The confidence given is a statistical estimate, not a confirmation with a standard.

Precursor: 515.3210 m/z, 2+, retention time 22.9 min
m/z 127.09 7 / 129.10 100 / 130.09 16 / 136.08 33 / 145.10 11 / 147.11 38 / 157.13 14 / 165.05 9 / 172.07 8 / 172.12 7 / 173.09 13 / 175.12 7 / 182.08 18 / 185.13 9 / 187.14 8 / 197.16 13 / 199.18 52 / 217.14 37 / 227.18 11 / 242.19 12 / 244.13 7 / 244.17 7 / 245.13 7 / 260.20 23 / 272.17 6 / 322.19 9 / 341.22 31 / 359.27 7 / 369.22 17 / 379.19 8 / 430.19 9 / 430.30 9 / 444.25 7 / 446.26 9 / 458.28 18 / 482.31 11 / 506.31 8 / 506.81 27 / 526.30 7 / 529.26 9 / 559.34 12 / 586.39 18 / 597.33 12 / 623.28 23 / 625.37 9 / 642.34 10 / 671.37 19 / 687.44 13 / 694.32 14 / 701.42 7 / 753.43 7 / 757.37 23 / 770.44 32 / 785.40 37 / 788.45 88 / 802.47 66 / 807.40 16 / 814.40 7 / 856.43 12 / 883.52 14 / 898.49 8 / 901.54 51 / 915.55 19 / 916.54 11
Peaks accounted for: 147.11 -> y1, 260.20 -> y2, 359.27 -> y3, 430.30 -> y4, 586.39 -> y6, 701.42 -> y7, 788.45 -> y8, 901.54 -> y9, 242.19 -> b2, 444.25 -> b4, 671.37 -> b7, 770.44 -> b8, 883.52 -> b9, 129.10 -> y1-H2O, 130.09 -> y1-NH3, 506.31 -> parent-H2O++, 506.81 -> parent-NH3++
Possible identities:
* KLSDGVAVLK | 0.99
Chemical formula: C46H84N12O14
Error: +4.3 ppm
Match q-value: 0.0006
Source protein: 60 kDa heat shock protein, mitochondrial (HSPD1, P10809)
Location: 396-405
Cleavage: one end was not made by the enzyme
Order not fixed by the main ion series: G5-V6

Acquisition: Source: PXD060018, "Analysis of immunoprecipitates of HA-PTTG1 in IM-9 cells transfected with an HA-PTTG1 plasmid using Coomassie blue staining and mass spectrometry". Sample: Homo sapiens. Sample conditions: strain: IM-9; material: cells; genotype: overexpression of HA-PTTG1; treatment: anti-HA immunoprecipitation (bait HA-PTTG1); extract: anti-HA agarose immunoprecipitate, SDS-PAGE gel bands. enzyme=trypsin. The mass spectrometer used was LTQ Orbitrap, with HCD as the fragmentation method.